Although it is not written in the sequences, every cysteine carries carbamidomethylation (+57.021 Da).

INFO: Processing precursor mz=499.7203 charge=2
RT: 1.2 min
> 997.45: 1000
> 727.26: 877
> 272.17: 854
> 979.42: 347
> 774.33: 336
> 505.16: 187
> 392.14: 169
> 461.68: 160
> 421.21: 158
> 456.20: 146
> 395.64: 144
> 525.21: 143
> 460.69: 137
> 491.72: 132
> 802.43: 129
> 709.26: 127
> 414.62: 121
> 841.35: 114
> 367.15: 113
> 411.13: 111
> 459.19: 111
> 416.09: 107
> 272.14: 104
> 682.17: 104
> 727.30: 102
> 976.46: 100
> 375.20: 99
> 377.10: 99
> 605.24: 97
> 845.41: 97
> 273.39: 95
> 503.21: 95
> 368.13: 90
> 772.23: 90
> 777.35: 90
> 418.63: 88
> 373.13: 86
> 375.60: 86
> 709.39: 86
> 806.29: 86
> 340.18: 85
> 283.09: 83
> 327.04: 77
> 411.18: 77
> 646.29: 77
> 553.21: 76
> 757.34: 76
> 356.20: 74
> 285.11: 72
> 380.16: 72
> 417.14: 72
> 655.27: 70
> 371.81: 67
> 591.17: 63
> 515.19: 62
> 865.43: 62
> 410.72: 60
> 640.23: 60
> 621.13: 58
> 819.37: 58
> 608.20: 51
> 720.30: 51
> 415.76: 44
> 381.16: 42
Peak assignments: 272.17 (y2), 456.20 (y8++), 525.21 (b5), 646.29 (y6), 709.26 (b7-H2O), 727.26 (b7), 774.33 (y7), 806.29 (b8-H2O)
Best candidate: SHQGDSDPR
Chance of being right: 0.99
Modifications: none
Elemental formula: C38H59N15O17
Calculated monoisotopic mass: 997.4213 Da
Error: +4.7 ppm
Intensity explained: 29%
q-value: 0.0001
Protein: Hydrolase, nudix family (CCNA_02407, A0A0H3CAK3)

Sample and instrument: The sample material stems from Caulobacter vibrioides NA1000. Experimental condition: strain: NA1000; material: whole cells. Proteins were subjected to digestion with trypsin. Data acquired on timsTOF Pro.